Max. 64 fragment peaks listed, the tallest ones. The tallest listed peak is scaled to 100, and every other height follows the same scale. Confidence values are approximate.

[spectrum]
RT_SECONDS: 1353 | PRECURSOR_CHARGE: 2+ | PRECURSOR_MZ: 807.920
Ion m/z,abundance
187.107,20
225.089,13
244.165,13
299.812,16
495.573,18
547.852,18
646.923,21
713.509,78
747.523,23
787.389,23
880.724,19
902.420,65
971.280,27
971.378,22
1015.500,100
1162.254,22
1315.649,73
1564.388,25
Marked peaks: y(2) at 244.17 | y(7) at 787.39 | y(8) at 902.42 | y(9) at 1015.50 | y(13) at 1315.65 | b(2) at 187.11
Interpretation: SVIGGSVIDQQDTAPK
ID confidence: 90%
Other possibilities: none found
Modifications: none | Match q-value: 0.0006 | Organism: Spironucleus salmonicida | Precursor neutral mass: 1613.825 Da | Order not shown by the fragments: S1-V2, G4-V7, Q10-A14, P15-K16

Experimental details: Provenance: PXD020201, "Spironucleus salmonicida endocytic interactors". Organism: Spironucleus salmonicida. Native anti-HA co-immunoprecipitation from wild-type and HA-CHC transgenic S. salmonicida trophozoites without cross-linking; SDS-PAGE, Instant blue staining, in-gel trypsin digestion; label-free LC-MS/MS on Orbitrap Fusion Lumos; Scaffold spectral-count filtering. Experimental condition: extract: native anti-HA co-immunoprecipitation eluate. The proteins had been digested by trypsin. Mass spectrometer: Orbitrap Fusion Lumos.